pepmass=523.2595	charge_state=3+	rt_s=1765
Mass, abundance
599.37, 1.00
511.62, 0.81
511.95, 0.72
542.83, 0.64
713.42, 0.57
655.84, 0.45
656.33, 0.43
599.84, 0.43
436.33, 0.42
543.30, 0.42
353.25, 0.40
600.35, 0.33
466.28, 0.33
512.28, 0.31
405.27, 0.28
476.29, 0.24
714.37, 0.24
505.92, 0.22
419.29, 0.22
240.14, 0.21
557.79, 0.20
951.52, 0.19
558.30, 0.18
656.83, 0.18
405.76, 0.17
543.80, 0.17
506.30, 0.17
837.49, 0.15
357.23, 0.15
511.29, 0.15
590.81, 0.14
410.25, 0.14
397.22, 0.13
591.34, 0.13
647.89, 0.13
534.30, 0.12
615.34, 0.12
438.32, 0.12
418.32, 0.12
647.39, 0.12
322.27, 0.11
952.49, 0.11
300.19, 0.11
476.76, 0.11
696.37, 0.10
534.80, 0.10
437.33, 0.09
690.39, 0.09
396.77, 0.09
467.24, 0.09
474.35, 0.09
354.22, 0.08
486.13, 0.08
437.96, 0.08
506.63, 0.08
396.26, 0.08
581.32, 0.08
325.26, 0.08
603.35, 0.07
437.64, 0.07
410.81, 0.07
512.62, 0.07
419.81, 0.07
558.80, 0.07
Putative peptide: EQLLHSFNYNFR
Confidence: 0.99
Chemical formula: C72H102N20O20
Theoretical neutral mass: 1566.7579 Da
Explained intensity: 39%
Bond coverage: 7 of 11
Protein match: Large ribosomal subunit protein bL20 (rplT, B7GQC4)
Organism: Bifidobacterium longum
Neutral mass: 1566.757 Da
Residues whose order the peaks leave open: E1-Q2, S6-F7, F11-R12
Explained peaks: y4 = 599.37 | y8^2 = 542.83 | y5 = 713.42 | y10^2 = 655.84 | y3 = 436.33 | b3-H2O = 353.25 | b4-H2O = 466.28 | y5 isotope = 714.37 | y3-NH3 or b7-H2O^2 = 419.29 | b2-H2O = 240.14 | y3-H2O = 418.32 | y2 = 322.27 | y5-NH3 = 696.37 | y3 isotope = 437.33 | b4-H2O isotope = 467.24 | y7^2 = 474.35 | b3-H2O isotope = 354.22 | y4-H2O = 581.32 | b5-H2O = 603.35 | y10^3 = 437.64

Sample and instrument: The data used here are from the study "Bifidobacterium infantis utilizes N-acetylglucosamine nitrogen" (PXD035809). The study's record names Bifidobacterium longum subsp. infantis and Bifidobacterium longum subsp. infantis ATCC 15697 = JCM 1222 = DSM 20088. Conditions of this sample: strain: ATCC 15697 (UMA 272); material: cells; medium: modified MRS with L-cysteine 0.03% only; time: mid-exponential phase. Proteolysis: trypsin. Spectra were acquired on Orbitrap Fusion. The fragment scans are low resolution (about ±0.5 m/z).